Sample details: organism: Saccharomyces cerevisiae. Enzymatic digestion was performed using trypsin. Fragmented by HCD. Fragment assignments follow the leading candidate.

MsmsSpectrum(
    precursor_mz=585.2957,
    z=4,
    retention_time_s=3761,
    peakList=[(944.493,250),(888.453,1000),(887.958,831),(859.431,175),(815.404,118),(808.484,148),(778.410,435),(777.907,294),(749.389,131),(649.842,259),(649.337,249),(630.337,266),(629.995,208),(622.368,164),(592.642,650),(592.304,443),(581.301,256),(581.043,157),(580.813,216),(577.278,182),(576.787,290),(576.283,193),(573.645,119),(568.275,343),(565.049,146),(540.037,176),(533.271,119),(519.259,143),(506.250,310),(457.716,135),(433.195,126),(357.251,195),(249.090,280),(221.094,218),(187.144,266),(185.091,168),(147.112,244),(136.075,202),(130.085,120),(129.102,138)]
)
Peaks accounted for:
y1+ +K	147.112
y3+ +PL	357.251
y6+ +HGA	622.368
y12++	580.813
y13++ +H	649.337
y15++ +SL	749.389
y16++ +G	777.907
y17++ +Y	859.431
y18++ +G	887.958
y18+++	592.304
y19++ +I	944.493
y19+++	629.995
b2+ +M(+15.99)T	249.090
y1-H2O+	129.102
y1-NH3+	130.085
b2-CH4SO+	185.091
a2+	221.094
precursor-NH3++++	581.043
imm Y	136.075
y18+++ M+1	592.642
y13++ M+1	649.842
y16++ M+1	778.410
y18++ M+1	888.453
ID: M(+15.99)TTTIGYGSLHAGSHSVHGAPLK (confident, 99%)
Mods: oxidation on M1
Monoisotopic mass: 2337.1536 Da
Error: +0.1 ppm
Bond coverage: 11 of 22
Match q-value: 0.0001
Observed mass: 2337.154 Da
Order taken from the database: M1-T2, S9-L10, A12-V17, H18-A20, P21-L22